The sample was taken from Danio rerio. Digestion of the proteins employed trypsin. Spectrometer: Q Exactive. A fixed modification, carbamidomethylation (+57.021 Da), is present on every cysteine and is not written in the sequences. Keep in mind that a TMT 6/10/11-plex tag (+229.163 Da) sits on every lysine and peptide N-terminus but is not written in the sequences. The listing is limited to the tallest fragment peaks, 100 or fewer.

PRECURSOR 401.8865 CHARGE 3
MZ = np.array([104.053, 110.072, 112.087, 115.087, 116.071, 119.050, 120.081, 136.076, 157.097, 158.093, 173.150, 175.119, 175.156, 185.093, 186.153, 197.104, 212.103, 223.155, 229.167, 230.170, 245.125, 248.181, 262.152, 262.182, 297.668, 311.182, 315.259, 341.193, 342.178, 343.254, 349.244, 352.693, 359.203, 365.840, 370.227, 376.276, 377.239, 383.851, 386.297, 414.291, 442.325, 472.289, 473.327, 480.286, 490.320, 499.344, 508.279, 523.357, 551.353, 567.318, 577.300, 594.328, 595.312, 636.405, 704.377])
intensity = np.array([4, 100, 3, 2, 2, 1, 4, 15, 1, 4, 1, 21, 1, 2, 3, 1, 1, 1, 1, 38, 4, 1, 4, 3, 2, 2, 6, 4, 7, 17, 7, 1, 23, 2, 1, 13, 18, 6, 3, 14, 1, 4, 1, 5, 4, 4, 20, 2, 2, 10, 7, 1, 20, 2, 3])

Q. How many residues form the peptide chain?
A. The peptide is 8 residues long.

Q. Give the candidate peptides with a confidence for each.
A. FMSHLPSR
How sure: secure, 99%

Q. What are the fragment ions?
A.
mz,ion
175.119,y1
262.152,y2
359.203,y3
472.289,y4
377.239,b1
508.279,b2
595.312,b3
158.093,y1-NH3
245.125,y2-NH3
341.193,y3-H2O
342.178,y3-NH3
577.300,b3-H2O
349.244,a1
480.286,a2
567.318,a3
157.097,int PS-CO
185.093,int PS
104.053,M immonium
110.072,H immonium
112.087,R-NH3 immonium
120.081,F immonium
230.170,whole tag

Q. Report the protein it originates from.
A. Protein leg1b (leg1b, Q4QRF7), residues 272 to 279.

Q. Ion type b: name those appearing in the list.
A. b1, b2 and b3.